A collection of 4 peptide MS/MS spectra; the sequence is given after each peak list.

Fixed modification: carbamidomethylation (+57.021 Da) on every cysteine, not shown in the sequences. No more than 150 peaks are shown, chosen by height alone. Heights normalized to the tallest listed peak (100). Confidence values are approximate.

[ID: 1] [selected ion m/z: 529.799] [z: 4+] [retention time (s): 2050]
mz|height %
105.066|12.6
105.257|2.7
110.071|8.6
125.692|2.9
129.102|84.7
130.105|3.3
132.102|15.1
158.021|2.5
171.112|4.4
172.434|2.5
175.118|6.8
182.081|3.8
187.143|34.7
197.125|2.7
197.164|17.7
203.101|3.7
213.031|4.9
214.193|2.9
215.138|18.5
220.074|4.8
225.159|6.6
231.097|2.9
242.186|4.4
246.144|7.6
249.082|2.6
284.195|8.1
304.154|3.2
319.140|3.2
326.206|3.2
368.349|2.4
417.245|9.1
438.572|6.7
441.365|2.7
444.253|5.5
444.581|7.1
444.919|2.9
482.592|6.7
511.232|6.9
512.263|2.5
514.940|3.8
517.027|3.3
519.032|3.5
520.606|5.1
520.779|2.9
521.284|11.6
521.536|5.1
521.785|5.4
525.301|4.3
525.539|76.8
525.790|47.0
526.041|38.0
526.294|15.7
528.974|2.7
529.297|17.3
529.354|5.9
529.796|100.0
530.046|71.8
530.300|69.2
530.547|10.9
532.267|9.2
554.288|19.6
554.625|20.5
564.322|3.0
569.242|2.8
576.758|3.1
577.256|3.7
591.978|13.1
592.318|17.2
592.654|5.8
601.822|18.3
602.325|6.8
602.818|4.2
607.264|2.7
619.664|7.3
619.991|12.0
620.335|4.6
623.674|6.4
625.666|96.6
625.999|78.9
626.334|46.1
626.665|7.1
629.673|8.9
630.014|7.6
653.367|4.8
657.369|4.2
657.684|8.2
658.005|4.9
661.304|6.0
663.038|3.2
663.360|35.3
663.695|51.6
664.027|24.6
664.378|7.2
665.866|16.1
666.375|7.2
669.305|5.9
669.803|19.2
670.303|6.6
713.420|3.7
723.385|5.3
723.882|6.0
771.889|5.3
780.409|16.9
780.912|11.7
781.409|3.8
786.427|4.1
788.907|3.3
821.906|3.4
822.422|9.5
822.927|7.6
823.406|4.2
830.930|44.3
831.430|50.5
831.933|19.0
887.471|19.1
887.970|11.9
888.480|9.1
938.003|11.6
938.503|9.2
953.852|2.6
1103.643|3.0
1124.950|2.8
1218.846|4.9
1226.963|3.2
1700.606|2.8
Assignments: 175.118 y1; 187.143 internal IT-28; 214.193 a2; 215.138 internal IT; 225.159 b2-17; 242.186 b2; 304.154 y2; 326.206 b3-17; 417.245 y3; 444.253 y11^3+; 482.592 y12^3+; 520.606 y13^3+; 525.301 precursor-18^4+; 525.539 precursor-17^4+; 525.790 precursor-17^4+ isotope; 526.041 precursor-17^4+ 2nd isotope; 526.294 precursor-17^4+ 3rd isotope; 529.796 precursor^4+; 530.046 precursor^4+ isotope; 530.300 precursor^4+ 2nd isotope; 530.547 precursor^4+ 3rd isotope; 532.267 y4; 554.288 y14^3+; 554.625 y14^3+ isotope; 564.322 b10^2+; 591.978 y15^3+; 601.822 y10^2+; 602.325 y10^2+ isotope; 625.666 y16^3+; 625.999 y16^3+ isotope; 626.334 y16^3+ 2nd isotope; 626.665 y16^3+ 3rd isotope; 657.369 y11-17^2+; 661.304 y5; 663.360 y17^3+; 663.695 y17^3+ isotope; 664.027 y17^3+ 2nd isotope; 664.378 b12^2+; 665.866 y11^2+; 723.385 y12^2+; 723.882 y12^2+ isotope; 771.889 y13-17^2+; 780.409 y13^2+; 780.912 y13^2+ isotope; 781.409 y13^2+ 2nd isotope; 786.427 b7; 822.422 y14-17^2+; 822.927 y14-17^2+ isotope; 830.930 y14^2+; 831.430 y14^2+ isotope; 831.933 y14^2+ 2nd isotope; 887.471 y15^2+; 887.970 y15^2+ isotope; 938.003 y16^2+; 938.503 y16^2+ isotope
Peptide matches: {"KITITNDKGRLSKEDIER": "strong"}
Calculated mass: 2115.1648 Da | Intensity explained: 72% | Cleavages seen: 15 of 17

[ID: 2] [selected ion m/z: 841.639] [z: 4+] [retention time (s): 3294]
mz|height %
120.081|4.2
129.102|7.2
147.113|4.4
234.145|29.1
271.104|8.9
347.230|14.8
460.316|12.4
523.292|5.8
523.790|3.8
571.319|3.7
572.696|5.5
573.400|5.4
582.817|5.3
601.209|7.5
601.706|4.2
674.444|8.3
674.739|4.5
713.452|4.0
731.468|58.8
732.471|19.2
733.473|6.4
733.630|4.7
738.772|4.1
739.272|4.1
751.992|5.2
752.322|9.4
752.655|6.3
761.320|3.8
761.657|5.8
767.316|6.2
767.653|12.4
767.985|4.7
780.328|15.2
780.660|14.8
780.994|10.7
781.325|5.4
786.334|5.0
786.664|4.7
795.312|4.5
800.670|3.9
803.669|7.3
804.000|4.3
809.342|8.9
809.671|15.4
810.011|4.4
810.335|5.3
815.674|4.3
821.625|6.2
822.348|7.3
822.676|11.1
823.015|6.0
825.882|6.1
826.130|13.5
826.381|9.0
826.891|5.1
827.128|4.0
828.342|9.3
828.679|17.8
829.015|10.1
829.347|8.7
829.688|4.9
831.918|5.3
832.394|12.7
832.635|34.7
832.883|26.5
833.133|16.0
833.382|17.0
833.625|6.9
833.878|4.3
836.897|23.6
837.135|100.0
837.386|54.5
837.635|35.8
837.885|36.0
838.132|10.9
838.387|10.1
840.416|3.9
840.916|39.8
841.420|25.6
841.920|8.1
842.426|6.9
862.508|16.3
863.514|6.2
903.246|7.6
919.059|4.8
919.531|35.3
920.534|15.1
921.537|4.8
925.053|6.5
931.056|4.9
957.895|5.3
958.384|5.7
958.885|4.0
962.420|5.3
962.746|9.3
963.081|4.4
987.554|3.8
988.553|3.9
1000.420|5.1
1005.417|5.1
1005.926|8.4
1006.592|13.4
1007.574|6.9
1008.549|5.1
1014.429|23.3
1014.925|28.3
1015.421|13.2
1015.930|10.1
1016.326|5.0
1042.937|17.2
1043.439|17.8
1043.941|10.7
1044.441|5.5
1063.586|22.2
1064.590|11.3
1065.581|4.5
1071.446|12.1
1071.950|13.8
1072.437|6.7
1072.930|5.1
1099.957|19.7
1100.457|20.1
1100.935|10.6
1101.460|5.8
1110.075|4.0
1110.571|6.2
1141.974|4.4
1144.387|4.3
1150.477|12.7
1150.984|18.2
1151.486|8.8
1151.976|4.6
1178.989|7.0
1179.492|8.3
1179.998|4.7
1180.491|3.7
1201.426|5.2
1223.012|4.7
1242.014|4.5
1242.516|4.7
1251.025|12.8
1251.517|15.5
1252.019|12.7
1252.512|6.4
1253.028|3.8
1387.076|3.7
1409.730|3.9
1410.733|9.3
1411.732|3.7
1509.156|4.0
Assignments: 120.081 imm. F; 129.102 y1-18; 147.113 y1; 234.145 y2; 347.230 y3; 460.316 y4; 523.292 y11-18^2+; 523.790 y11-18^2+ isotope; 573.400 y5; 582.817 y12^2+; 674.444 y6; 713.452 y7-18; 731.468 y7; 732.471 y7 isotope; 733.473 y7 2nd isotope; 739.272 b11^2+; 767.653 b20^3+; 767.985 b20^3+ isotope; 837.135 precursor-18^4+; 837.386 precursor-17^4+; 837.635 precursor-17^4+ isotope; 837.885 precursor-17^4+ 2nd isotope; 838.132 precursor-17^4+ 3rd isotope; 862.508 y8; 863.514 y8 isotope; 919.531 y9; 920.534 y9 isotope; 921.537 y9 2nd isotope; 931.056 b26^3+; 958.384 b15^2+; 958.885 b15^2+ isotope; 988.553 y10-18; 1005.926 b16-18^2+; 1063.586 y11; 1064.590 y11 isotope; 1110.075 y23^2+; 1110.571 y23^2+ isotope; 1141.974 b20-18^2+; 1387.076 b26-18^2+; 1509.156 b28^2+
Peptide matches: {"[Acetyl]-CEHCDCLQGFQLTHSLGGGTGSGMGTLLISK": "very strong"}
Calculated mass: 3362.5152 Da | Intensity explained: 37% | Cleavages seen: 14 of 30

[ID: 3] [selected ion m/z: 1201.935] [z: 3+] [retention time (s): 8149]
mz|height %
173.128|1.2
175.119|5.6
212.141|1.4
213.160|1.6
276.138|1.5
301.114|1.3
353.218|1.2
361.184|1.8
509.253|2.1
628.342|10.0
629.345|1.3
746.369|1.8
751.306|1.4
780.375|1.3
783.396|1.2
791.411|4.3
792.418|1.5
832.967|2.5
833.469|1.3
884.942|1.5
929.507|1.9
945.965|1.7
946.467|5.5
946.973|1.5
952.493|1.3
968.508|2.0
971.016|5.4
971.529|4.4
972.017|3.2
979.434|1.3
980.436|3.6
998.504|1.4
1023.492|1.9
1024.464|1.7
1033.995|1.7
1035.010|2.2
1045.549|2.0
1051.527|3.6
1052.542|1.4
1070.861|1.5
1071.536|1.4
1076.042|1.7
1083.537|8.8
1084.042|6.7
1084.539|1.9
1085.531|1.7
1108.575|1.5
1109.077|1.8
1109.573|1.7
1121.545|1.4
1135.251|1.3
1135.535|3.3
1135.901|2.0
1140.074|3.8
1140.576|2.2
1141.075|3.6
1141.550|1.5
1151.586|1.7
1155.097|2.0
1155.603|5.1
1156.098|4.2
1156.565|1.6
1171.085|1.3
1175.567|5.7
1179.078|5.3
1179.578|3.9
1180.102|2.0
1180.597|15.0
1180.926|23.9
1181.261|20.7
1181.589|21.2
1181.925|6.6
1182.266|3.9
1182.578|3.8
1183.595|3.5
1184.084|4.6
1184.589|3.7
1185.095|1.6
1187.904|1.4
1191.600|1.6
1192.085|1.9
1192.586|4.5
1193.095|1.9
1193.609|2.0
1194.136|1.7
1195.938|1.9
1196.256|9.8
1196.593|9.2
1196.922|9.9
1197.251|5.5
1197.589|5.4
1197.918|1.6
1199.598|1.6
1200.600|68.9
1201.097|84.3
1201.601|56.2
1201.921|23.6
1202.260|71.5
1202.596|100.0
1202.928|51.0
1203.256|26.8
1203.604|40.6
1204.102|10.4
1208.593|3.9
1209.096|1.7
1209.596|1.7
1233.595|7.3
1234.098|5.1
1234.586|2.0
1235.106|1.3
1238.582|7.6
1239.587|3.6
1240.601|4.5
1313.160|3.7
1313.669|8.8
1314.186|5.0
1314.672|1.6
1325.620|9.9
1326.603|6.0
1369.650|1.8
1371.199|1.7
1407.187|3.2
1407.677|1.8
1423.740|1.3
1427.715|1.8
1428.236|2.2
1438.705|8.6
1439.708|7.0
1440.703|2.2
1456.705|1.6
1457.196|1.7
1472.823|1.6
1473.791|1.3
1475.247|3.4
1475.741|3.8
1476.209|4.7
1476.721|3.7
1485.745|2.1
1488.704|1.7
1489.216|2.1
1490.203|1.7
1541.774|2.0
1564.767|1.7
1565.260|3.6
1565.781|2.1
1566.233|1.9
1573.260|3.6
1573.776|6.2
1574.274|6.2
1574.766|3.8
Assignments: 173.128 a2; 175.119 y1; 361.184 y3; 628.342 y6; 629.345 y6 isotope; 746.369 b12^2+; 751.306 b6; 791.411 y7; 792.418 y7 isotope; 979.434 b8; 1023.492 y9; 1033.995 b17^2+; 1083.537 b18^2+; 1084.042 b18^2+ isotope; 1084.539 b18^2+ 2nd isotope; 1140.074 b19^2+; 1140.576 b19^2+ isotope; 1141.075 b19^2+ 2nd isotope; 1180.597 precursor-64^3+; 1180.926 precursor-64^3+ isotope; 1181.261 precursor-64^3+ 2nd isotope; 1181.589 precursor-64^3+ 3rd isotope; 1195.938 precursor-18^3+; 1196.256 precursor-17^3+; 1196.593 precursor-17^3+ isotope; 1196.922 precursor-17^3+ 2nd isotope; 1197.251 precursor-17^3+ 3rd isotope; 1201.921 precursor^3+; 1202.260 precursor^3+ isotope; 1202.596 precursor^3+ 2nd isotope; 1202.928 precursor^3+ 3rd isotope; 1238.582 y12; 1239.587 y12 isotope; 1240.601 b22^2+; 1313.160 y24^2+; 1313.669 y24^2+ isotope; 1325.620 y13; 1407.187 b25^2+; 1438.705 y14; 1439.708 y14 isotope; 1440.703 y14 2nd isotope; 1476.209 y27-17^2+; 1476.721 y27-17^2+ isotope; 1488.704 b26^2+; 1489.216 b26^2+ isotope; 1564.767 y28^2+; 1565.260 y28^2+ isotope; 1565.781 b28^2+
Peptide matches: {"SIM[Oxidation]KCDIDIRKDLYANNVLSGGTTMYPGIADR": "very strong"}
Calculated mass: 3602.7531 Da | Intensity explained: 48% | Cleavages seen: 15 of 31

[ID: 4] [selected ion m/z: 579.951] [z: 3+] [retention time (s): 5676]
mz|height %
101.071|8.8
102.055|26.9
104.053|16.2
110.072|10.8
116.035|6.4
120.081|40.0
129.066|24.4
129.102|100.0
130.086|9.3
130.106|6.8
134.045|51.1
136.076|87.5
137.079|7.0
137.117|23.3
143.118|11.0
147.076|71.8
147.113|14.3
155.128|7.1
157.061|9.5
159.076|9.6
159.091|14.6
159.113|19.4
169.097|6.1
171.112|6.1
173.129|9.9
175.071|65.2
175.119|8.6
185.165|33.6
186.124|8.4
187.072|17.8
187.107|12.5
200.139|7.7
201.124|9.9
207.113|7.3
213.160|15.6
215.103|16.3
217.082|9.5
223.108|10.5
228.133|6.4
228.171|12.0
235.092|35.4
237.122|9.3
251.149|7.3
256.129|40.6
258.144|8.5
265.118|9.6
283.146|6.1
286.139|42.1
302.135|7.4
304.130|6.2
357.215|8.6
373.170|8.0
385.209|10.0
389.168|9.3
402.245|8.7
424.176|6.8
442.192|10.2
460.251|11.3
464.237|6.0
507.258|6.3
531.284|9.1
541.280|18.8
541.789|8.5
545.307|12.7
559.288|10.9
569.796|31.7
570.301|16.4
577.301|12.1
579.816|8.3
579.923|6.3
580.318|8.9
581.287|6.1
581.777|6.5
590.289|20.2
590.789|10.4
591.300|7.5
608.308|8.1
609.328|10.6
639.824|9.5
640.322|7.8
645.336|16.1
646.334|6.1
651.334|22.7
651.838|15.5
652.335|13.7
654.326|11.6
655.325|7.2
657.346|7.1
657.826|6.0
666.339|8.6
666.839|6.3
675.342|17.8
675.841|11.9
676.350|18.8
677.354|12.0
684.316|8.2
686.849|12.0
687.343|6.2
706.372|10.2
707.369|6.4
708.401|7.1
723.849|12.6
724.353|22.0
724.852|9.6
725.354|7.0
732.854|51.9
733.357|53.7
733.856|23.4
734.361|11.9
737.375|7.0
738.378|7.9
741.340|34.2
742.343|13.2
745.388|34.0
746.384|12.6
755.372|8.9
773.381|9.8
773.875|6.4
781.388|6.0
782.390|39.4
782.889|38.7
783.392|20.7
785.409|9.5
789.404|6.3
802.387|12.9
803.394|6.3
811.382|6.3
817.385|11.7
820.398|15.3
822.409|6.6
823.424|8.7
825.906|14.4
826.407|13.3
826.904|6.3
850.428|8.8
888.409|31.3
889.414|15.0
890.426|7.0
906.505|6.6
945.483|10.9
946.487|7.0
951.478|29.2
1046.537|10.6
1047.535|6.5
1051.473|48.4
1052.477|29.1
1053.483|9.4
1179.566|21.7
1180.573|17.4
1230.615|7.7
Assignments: 116.035 y1-18; 120.081 imm. F; 134.045 y1; 136.076 imm. Y; 137.079 imm. Y isotope; 143.118 internal AV-28; 147.076 a2; 157.061 b2-18; 159.076 internal GT; 159.113 internal SV-28; 169.097 internal SV-18; 171.112 internal AV; 175.071 b2; 186.124 internal GK; 187.072 internal DA; 187.107 internal SV; 215.103 internal VD; 217.082 y2-18; 228.171 internal VK; 235.092 y2; 237.122 internal TY-28; 256.129 b3-18; 265.118 internal TY; 286.139 internal VDA; 302.135 internal SVD; 373.170 internal SVDA; 385.209 internal VDAV; 389.168 b4; 442.192 b5-18; 581.777 y10-17^2+; 590.289 y10^2+; 590.789 y10^2+ isotope; 639.824 y11^2+; 640.322 y11^2+ isotope; 666.339 y12-18^2+; 666.839 y12-18^2+ isotope; 675.342 y12^2+; 675.841 y12^2+ isotope; 684.316 y6; 723.849 y13-18^2+; 724.353 y13-18^2+ isotope; 724.852 y13-18^2+ 2nd isotope; 725.354 y13-18^2+ 3rd isotope; 732.854 y13^2+; 733.357 y13^2+ isotope; 733.856 y13^2+ 2nd isotope; 734.361 y13^2+ 3rd isotope; 741.340 y7; 742.343 y7 isotope; 773.381 y14-18^2+; 782.390 y14^2+; 782.889 y14^2+ isotope; 783.392 y14^2+ 2nd isotope; 817.385 y15-17^2+; 825.906 y15^2+; 826.407 y15^2+ isotope; 826.904 y15^2+ 2nd isotope; 850.428 b8; 888.409 y8; 889.414 y8 isotope; 1051.473 y9; 1052.477 y9 isotope; 1053.483 y9 2nd isotope; 1179.566 y10; 1180.573 y10 isotope
Peptide matches: {"SSVDAVKYFGKGTYTD": "very strong"}
Calculated mass: 1736.8257 Da | Intensity explained: 56% | Cleavages seen: 12 of 15

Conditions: Derived from Homo sapiens. Precursor fragmentation: HCD.